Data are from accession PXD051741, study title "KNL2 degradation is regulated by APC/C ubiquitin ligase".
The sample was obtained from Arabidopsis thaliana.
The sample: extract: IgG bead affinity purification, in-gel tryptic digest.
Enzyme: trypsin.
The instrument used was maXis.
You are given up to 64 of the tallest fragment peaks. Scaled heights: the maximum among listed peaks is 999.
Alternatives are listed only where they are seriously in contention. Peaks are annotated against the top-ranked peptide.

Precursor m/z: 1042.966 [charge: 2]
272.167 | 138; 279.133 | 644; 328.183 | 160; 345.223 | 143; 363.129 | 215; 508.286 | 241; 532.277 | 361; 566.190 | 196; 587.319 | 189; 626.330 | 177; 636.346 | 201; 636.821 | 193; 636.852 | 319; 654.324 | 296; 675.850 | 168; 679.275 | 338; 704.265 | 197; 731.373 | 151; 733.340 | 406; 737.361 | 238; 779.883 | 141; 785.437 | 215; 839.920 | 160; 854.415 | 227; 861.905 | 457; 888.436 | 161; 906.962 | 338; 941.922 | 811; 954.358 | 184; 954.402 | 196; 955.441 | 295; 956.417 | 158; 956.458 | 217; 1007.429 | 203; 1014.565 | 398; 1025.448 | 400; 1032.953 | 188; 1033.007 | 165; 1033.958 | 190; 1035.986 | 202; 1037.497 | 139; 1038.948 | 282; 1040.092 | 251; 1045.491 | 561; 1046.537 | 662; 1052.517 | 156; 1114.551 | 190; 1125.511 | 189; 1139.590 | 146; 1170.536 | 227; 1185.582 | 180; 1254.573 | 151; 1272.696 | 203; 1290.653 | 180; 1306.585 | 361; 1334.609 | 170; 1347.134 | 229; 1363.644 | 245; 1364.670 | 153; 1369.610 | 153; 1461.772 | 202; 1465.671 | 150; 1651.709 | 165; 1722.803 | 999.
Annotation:
345.223 → y3
363.129 → b3
508.286 → y4
704.265 → b6-H2O
861.905 → y14++
941.922 → y15++
954.358 → b8-H2O
1033.958 → precursor-H2O++
1363.644 → y11
1722.803 → y14
Best hit: TTC[Carbamidomethyl]PDFSYFLSEEYVAR, 0.90
Chemical formula: C94H133N21O31S; Explained intensity: 22%; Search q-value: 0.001; Neutral mass: 2083.917 Da